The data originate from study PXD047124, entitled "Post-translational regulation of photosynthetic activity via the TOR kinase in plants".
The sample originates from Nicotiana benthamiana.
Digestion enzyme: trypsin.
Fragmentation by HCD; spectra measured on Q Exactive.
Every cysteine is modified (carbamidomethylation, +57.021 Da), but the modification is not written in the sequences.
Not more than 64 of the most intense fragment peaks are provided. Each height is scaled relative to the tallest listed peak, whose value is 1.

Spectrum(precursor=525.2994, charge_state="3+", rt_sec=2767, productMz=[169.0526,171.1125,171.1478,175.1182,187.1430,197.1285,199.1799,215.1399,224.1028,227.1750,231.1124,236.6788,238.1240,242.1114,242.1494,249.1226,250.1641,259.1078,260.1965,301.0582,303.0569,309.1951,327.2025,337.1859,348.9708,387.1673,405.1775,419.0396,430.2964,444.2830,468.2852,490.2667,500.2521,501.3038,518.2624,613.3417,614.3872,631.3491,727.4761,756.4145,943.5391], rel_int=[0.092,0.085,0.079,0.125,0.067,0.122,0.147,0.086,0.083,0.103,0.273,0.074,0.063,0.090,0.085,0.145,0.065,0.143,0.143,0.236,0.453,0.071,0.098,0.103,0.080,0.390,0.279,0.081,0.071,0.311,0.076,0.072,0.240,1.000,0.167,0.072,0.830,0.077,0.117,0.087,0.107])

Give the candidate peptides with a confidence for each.
EFQIIDTLIGPSLK
Assignment confidence: 0.99

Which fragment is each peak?
int IG (171.1125) | int TL-28 (187.1430) | int TL-18 (197.1285) | int II-28 (199.1799) | int TL (215.1399) | int II (227.1750) | y5-18^2 (242.1494) | a2 (249.1226) | b2-18 (259.1078) | y2 (260.1965) | b3-18 (387.1673) | b3 (405.1775) | y4 (444.2830) | a4 (490.2667) | b4-18 (500.2521) | y5 (501.3038) | b4 (518.2624) | b5-18 (613.3417) | y6 (614.3872) | b5 (631.3491) | y7 (727.4761) | y9 (943.5391)

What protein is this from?
Small ribosomal subunit protein uS5 (LOC104243561, A0A1U7Y544, Nicotiana sylvestris), residues 74 to 87 (not unique: other genes encoding it, 3).